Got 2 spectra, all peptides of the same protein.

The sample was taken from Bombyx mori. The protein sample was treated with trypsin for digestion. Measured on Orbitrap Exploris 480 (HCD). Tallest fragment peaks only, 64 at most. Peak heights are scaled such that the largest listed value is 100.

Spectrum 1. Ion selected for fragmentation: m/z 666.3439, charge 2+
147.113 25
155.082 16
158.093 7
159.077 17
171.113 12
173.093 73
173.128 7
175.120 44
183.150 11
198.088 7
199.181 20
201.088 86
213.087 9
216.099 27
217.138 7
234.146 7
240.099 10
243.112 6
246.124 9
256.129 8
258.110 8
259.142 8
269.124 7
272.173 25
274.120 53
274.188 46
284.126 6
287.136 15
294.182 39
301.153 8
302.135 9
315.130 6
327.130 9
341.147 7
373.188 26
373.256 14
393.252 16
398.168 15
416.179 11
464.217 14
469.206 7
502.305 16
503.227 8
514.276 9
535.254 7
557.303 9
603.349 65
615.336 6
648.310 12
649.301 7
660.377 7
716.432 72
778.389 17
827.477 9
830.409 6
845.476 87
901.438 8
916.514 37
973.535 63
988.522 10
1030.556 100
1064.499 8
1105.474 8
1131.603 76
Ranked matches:
- AETGGAELTEVVR 99%
What each peak is:
147.113 25 ?
155.082 16 ?
158.093 7 y1-NH3
159.077 17 int TG
171.113 12 ?
173.093 73 a2
173.128 7 ?
175.120 44 y1
183.150 11 ?
198.088 7 int TGG-H2O
199.181 20 ?
201.088 86 b2
213.087 9 ?
216.099 27 int TGG
217.138 7 ?
234.146 7 ?
240.099 10 int GAE-H2O
243.112 6 ?
246.124 9 ?
256.129 8 ?
258.110 8 int GAE
259.142 8 ?
269.124 7 ?
272.173 25 ?
274.120 53 ?
274.188 46 y2
284.126 6 b3-H2O
287.136 15 int TGGA
294.182 39 ?
301.153 8 ?
302.135 9 b3
315.130 6 int GGAE
327.130 9 ?
341.147 7 b4-H2O
373.188 26 ?
373.256 14 y3
393.252 16 ?
398.168 15 b5-H2O
416.179 11 b5
464.217 14 ?
469.206 7 b6-H2O
502.305 16 y4
503.227 8 ?
514.276 9 ?
535.254 7 ?
557.303 9 y11-H2O++
603.349 65 y5
615.336 6 ?
648.310 12 ?
649.301 7 ?
660.377 7 ?
716.432 72 y6
778.389 17 ?
827.477 9 ?
830.409 6 ?
845.476 87 y7
901.438 8 ?
916.514 37 y8
973.535 63 y9
988.522 10 ?
1030.556 100 y10
1064.499 8 ?
1105.474 8 ?
1131.603 76 y11

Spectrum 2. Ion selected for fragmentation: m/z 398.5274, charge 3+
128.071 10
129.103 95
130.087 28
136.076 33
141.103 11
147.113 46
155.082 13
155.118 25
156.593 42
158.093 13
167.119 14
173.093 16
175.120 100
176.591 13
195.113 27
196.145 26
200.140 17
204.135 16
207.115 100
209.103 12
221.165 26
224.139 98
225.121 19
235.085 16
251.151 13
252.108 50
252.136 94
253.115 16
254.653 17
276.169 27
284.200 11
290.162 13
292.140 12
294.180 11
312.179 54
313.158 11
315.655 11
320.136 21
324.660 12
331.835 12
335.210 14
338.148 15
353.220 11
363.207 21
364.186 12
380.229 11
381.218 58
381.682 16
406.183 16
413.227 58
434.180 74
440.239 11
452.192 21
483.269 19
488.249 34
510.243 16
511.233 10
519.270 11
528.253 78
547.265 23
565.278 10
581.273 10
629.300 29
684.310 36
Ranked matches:
- EAHNLTDTHR 99%
What each peak is:
128.071 10 ?
129.103 95 ?
130.087 28 ?
136.076 33 ?
141.103 11 ?
147.113 46 ?
155.082 13 ?
155.118 25 ?
156.593 42 y2++
158.093 13 y1-NH3
167.119 14 ?
173.093 16 a2
175.120 100 y1
176.591 13 ?
195.113 27 ?
196.145 26 ?
200.140 17 ?
204.135 16 ?
207.115 100 y3++
209.103 12 ?
221.165 26 ?
224.139 98 ?
225.121 19 ?
235.085 16 ?
251.151 13 ?
252.108 50 ?
252.136 94 ?
253.115 16 ?
254.653 17 ?
276.169 27 ?
284.200 11 ?
290.162 13 ?
292.140 12 ?
294.180 11 ?
312.179 54 y2
313.158 11 ?
315.655 11 ?
320.136 21 b3-H2O
324.660 12 b6-H2O++
331.835 12 y8+++
335.210 14 ?
338.148 15 b3
353.220 11 ?
363.207 21 ?
364.186 12 ?
380.229 11 ?
381.218 58 ?
381.682 16 ?
406.183 16 ?
413.227 58 y3
434.180 74 b4-H2O
440.239 11 ?
452.192 21 b4
483.269 19 ?
488.249 34 y8-H2O++
510.243 16 y4-H2O
511.233 10 y4-NH3
519.270 11 ?
528.253 78 y4
547.265 23 b5-H2O
565.278 10 b5
581.273 10 ?
629.300 29 y5
684.310 36 ?

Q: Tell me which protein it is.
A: Zinc finger protein on ecdysone puffs (A0A8R2APL5).

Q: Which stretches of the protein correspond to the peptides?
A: EAHNLTDTHR (373-382), AETGGAELTEVVR (504-516).

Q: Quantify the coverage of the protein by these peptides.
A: 3% of the protein: 23 of 668 residues.